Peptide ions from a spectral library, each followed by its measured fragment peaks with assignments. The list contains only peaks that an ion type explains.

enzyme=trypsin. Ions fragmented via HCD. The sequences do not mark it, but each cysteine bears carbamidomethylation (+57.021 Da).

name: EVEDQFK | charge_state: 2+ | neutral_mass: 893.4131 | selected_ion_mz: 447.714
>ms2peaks
m/z:147.113, h:406, ann:y1
m/z:201.123, h:832, ann:a2
m/z:211.107, h:365, ann:b2-H2O
m/z:229.118, h:126, ann:b2
m/z:276.169, h:97, ann:y2-H2O
m/z:294.181, h:723, ann:y2
m/z:340.152, h:48, ann:b3-H2O
m/z:355.124, h:367, ann:EDQ-H2O internal
m/z:373.134, h:280, ann:EDQ internal
m/z:391.160, h:52, ann:DQF internal
m/z:404.231, h:208, ann:y3-H2O
m/z:405.213, h:487, ann:y3-NH3
m/z:422.238, h:207, ann:y3
m/z:537.266, h:652, ann:y4
m/z:648.297, h:719, ann:y5-H2O
m/z:666.307, h:1000, ann:y5
How sure: 99%